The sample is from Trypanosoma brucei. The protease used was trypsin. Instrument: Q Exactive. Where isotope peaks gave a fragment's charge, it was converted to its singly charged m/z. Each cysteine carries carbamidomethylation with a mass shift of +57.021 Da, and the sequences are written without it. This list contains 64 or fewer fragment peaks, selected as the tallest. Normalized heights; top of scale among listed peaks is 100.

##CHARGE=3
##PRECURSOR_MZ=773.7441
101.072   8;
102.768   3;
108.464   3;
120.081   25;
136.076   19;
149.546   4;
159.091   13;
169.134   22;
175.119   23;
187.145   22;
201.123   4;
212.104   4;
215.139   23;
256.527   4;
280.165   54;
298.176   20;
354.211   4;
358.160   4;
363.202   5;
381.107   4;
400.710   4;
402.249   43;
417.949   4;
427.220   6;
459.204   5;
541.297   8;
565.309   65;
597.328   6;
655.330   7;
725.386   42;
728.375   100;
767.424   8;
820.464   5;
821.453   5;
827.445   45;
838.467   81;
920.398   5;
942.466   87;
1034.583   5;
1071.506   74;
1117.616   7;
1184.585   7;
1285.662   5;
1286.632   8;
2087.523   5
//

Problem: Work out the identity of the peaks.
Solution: Imm-Q = 101.072, Imm-Y = 136.076, y1 = 175.119, TL-CO internal = 187.145, SI internal = 201.123, TL internal = 215.139, PSI-H2O internal = 280.165, PSI internal = 298.176, LED internal = 358.160, y4 = 402.249, PSIE internal = 427.220, y5 = 565.309, b6 = 597.328, PVTLED internal = 655.330, b7 = 725.386, y6 = 728.375, b8-H2O = 820.464, b8-NH3 = 821.453, y7 = 827.445, b8 = 838.467, y8 = 942.466, b10 = 1034.583, y9 = 1071.506, b11-H2O = 1117.616, y10 = 1184.585, y11 = 1285.662

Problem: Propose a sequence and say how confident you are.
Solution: APSIEVQLPVTLEDVYYGAVR, 99%

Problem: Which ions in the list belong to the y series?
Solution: y1, y4, y5, y6, y7, y8, y9, y10 and y11.